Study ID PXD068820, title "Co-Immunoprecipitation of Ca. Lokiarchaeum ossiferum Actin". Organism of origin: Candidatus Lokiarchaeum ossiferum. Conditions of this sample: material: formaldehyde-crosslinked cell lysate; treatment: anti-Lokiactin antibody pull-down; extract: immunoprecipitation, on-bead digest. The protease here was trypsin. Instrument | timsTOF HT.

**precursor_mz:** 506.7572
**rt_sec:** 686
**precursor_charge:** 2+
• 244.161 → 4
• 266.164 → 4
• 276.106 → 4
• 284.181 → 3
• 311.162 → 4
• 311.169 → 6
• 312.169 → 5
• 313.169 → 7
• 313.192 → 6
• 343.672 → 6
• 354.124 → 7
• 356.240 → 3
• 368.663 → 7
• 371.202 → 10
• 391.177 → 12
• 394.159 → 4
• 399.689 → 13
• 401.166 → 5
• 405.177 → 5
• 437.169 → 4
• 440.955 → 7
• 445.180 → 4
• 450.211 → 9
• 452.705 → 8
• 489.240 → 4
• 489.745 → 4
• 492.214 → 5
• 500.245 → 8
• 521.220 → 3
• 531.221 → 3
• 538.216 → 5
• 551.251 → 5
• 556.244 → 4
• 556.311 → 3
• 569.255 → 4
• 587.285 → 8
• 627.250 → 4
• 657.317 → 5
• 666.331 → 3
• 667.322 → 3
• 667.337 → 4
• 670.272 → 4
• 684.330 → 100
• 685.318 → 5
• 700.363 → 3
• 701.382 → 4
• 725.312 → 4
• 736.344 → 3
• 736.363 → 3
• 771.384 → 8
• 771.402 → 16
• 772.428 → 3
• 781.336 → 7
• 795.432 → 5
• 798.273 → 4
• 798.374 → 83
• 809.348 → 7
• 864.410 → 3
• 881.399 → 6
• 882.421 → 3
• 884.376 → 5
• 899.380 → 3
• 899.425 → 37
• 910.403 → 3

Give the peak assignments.
y3 +SHK = 371.202 | y4 +E = 500.245 | y5 +S = 587.285 | y6 +P = 684.330 | y7 +N = 798.374 | y7++ = 399.689 | y8 +T = 899.425 | y8++ = 450.211 | y6-H2O = 666.331 | y7-NH3 = 781.336 | y7-NH3++ = 391.177 | y8-H2O = 881.399 | b3-H2O = 311.169 | int(PSES) = 401.166

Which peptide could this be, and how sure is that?
  ITNPSESHK, 99%

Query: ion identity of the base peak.
m/z 684.330: y6, the last 6 residues (PSESHK), charge 1+.